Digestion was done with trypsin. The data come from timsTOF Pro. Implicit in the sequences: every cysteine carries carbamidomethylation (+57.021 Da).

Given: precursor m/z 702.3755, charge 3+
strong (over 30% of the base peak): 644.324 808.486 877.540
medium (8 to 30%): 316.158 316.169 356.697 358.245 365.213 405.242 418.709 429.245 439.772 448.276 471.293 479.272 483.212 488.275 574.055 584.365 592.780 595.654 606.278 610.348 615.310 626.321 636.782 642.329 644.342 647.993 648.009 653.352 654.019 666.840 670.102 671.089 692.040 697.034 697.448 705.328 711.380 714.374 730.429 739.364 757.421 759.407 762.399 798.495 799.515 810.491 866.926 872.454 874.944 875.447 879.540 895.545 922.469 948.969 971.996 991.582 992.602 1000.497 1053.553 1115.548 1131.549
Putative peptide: unassigned